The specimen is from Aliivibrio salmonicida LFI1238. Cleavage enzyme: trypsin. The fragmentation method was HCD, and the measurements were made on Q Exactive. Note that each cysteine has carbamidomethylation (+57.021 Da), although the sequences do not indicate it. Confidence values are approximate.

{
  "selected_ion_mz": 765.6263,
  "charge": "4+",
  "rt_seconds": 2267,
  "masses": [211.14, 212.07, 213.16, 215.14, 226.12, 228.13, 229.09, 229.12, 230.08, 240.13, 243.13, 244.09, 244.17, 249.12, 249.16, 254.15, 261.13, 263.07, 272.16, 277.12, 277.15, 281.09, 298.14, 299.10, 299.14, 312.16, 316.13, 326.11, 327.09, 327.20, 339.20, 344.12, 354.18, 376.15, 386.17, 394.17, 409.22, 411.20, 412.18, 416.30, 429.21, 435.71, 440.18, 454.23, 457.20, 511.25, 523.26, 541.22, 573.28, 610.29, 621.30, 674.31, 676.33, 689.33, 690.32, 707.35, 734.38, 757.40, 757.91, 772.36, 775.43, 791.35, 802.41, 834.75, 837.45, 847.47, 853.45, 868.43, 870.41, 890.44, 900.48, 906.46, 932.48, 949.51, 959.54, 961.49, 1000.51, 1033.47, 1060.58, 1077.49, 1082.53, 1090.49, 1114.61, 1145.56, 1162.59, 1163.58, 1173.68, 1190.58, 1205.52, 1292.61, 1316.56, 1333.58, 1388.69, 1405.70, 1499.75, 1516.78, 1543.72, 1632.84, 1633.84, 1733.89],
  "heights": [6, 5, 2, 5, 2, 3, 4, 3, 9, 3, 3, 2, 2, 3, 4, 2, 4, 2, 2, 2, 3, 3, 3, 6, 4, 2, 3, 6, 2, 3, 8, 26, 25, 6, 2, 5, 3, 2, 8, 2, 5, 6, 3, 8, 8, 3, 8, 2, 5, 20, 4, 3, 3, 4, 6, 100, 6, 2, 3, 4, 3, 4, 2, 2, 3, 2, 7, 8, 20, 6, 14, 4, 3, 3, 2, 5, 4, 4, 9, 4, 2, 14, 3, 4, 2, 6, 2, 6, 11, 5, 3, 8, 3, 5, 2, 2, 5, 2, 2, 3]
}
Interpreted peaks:
m/z 211.14: int. LP
m/z 212.07: b3-H2O
m/z 215.14: int. IT
m/z 228.13: int. NI
m/z 229.09: int. GGN
m/z 230.08: b3
m/z 244.09: int. QD
m/z 249.12: int. TF
m/z 261.13: int. YP
m/z 299.14: int. PSN
m/z 316.13: a4
m/z 326.11: b4-H2O
m/z 327.09: b4-NH3
m/z 327.20: int. PTK
m/z 339.20: int. PIQ
m/z 344.12: b4
m/z 354.18: y6 2+
m/z 386.17: int. PSNS
m/z 409.22: y3
m/z 429.21: a5
m/z 435.71: y7 2+
m/z 440.18: b5-NH3
m/z 454.23: int. PIQD
m/z 457.20: b5
m/z 511.25: int. PIQDG
m/z 523.26: y4
m/z 541.22: b6-NH3
m/z 610.29: y5
m/z 674.31: int. PIQDGY
m/z 689.33: y6-H2O
m/z 690.32: y6-NH3
m/z 707.35: y6
m/z 772.36: y13 2+
m/z 834.75: y21 3+
m/z 868.43: y22 3+
m/z 870.41: y7
m/z 1033.47: y8
m/z 1077.49: b10
m/z 1090.49: y9
m/z 1162.59: a11
m/z 1190.58: b11
m/z 1205.52: y10
m/z 1316.56: y11-NH3
m/z 1333.58: y11
m/z 1388.69: b13
m/z 1499.75: b14-NH3
m/z 1516.78: b14
m/z 1543.72: y13
Putative IDs: {"DGGNITTFDRLPTKPIQDGYYPSNSFR": "99%"}
Elemental formula: C136H203N37O44 | Calculated monoisotopic mass: 3058.4785 Da | Error: -0.8 ppm | Bond coverage: 17 of 26 | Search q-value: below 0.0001 | Stretches of unproven order: D1-G3, T7-R10, P12-T13, P15-I16, S25-R27